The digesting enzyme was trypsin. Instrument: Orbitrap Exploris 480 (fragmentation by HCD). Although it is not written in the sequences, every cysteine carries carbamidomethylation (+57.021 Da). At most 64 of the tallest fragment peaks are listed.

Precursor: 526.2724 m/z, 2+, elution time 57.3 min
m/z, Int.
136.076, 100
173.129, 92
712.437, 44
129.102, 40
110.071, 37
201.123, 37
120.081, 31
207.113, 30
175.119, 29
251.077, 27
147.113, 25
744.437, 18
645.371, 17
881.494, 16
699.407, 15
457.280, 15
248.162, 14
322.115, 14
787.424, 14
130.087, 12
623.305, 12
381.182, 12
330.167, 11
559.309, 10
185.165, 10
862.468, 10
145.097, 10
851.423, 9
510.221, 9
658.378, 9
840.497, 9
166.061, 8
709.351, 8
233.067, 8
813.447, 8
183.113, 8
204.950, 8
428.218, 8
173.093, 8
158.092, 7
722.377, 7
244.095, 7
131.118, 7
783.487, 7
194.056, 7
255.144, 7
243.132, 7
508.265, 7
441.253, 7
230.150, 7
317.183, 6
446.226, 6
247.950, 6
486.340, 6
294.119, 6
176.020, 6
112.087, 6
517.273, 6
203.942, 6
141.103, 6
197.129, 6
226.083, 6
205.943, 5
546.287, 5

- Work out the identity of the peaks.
  y1-H2O = 129.10, y1-NH3 = 130.09, y1 = 147.11, a2 = 173.13, b2-H2O = 183.11, b2 = 201.12, y2-CH4SO = 230.15, y3-CH4SO = 317.18, b3 = 330.17, y3 = 381.18, y4-CH4SO = 446.23, y4 = 510.22, precursor-H2O++ = 517.27, y5-CH4SO = 559.31, y5 = 623.31, y6-CH4SO = 658.38, y6 = 722.38, y7-CH4SO = 787.42, y7 = 851.42

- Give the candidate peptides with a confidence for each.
  SLEVLESM[Oxidation]K, 99%

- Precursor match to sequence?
  Using the theoretical m/z of 526.2706, one obtains an error of +3.4 ppm.

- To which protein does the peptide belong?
  Chaperonin subunit 6a zeta (692796, Q2F6C3), residues 130 to 138.

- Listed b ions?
  b2 and b3.